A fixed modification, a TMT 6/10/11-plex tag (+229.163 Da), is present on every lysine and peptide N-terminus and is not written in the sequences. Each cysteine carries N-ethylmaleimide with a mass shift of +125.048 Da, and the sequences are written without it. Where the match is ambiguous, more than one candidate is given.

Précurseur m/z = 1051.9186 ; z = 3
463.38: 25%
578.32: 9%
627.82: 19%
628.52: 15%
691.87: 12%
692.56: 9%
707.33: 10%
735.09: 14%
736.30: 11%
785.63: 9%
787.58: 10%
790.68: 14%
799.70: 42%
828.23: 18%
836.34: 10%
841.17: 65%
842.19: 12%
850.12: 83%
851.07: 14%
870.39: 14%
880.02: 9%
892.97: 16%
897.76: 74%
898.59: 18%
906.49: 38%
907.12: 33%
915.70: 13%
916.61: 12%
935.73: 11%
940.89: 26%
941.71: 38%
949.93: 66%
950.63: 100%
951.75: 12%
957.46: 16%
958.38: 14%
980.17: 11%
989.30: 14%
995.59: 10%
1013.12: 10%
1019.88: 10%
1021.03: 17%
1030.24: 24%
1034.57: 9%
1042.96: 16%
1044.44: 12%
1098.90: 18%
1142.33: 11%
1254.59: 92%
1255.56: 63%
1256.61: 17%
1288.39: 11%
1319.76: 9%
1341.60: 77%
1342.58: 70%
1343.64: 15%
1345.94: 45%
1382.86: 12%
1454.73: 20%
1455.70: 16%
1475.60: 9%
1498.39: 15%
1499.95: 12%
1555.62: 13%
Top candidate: SLKQPLEQSQTISPLSSYEDSK as its M+1 isotope - probable, 85%
Modified residues: only the fixed ones
Matched intensity: 57%
Cleavages seen: 13 of 21
Peak identities:
| m/z | ion |
|---|---|
| 463.38 | y2 |
| 578.32 | y3 |
| 627.82 | b7^2 or y9^2 |
| 691.87 | b8^2 |
| 707.33 | y4 |
| 787.58 | b3 |
| 799.70 | b10^2 |
| 841.17 | b11-H2O^2 |
| 850.12 | b11^2 |
| 870.39 | y5 |
| 906.49 | b12^2 |
| 915.70 | b4 |
| 949.93 | y15^2 or b13^2 |
| 957.46 | y6 |
| 995.59 | b5-NH3 |
| 1044.44 | y7 |
| 1098.90 | b16^2 |
| 1142.33 | b17^2 |
| 1254.59 | y9 |
| 1255.56 | y9+i |
| 1288.39 | b19^2 |
| 1341.60 | y10 |
| 1342.58 | y10+i |
| 1345.94 | b20^2 |
| 1382.86 | b8 |
| 1454.73 | y11 |
| 1455.70 | y11+i |
| 1555.62 | y12 |

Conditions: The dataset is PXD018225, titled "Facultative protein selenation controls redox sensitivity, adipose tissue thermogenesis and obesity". This sample is of Mus musculus origin. Cleavage enzyme: trypsin. The spectra come from LTQ Orbitrap Velos, and fragmentation was by CID. Low-resolution MS/MS; allow 0.5 m/z on fragment masses.